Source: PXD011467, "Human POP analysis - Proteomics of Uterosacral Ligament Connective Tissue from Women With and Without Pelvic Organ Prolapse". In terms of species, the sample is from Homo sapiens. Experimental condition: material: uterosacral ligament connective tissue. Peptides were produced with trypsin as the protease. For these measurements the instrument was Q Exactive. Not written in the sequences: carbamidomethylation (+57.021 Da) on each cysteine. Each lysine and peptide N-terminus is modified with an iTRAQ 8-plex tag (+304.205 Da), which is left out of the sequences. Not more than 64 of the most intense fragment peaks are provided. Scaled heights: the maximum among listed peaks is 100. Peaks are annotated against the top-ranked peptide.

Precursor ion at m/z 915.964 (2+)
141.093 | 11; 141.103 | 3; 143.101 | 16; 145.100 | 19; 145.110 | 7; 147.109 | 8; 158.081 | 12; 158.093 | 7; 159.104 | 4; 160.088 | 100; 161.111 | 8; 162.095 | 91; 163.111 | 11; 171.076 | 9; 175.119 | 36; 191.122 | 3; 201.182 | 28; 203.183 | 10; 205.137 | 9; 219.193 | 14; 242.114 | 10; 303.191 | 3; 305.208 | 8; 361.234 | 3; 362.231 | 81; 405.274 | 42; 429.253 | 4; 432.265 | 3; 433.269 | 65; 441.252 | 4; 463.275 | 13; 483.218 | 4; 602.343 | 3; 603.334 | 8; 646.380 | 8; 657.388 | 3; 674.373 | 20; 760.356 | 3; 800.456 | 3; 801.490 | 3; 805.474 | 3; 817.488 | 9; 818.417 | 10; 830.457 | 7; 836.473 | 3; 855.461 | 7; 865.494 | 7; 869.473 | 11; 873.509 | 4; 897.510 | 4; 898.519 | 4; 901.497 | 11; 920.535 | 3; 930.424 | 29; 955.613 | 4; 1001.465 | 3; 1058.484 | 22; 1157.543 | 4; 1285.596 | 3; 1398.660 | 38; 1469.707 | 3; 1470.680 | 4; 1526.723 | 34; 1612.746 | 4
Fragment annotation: y1 +R 175.119 | y8 760.356 | y10 +P(+15.99)G 930.424 | y11 +A 1001.465 | y12 +G 1058.484 | y13 +V 1157.543 | y15 +GA 1285.596 | y16 +P(+15.99) 1398.660 | y17 +A 1469.707 | b1 +G 362.231 | b2 +A 433.269 | b4 +P(+15.99)G 603.334 | b5 +A 674.373 | b7 +VG 830.457 | b8 +A 901.497 | y1-NH3 158.093 | a2 405.274 | a5 646.380 | a8 873.509 | internal-P(+15.99)G 171.076 | internal-AP(+15.99)G 242.114 | internal-P(+15.99)GP(+15.99)AGA 483.218
Possible identities: {"GAP(+15.99)GAVGAP(+15.99)GP(+15.99)AGATGDR": "moderate, 75%", "something unlisted": "very low, 25%"}
Precursor neutral mass: 1829.913 Da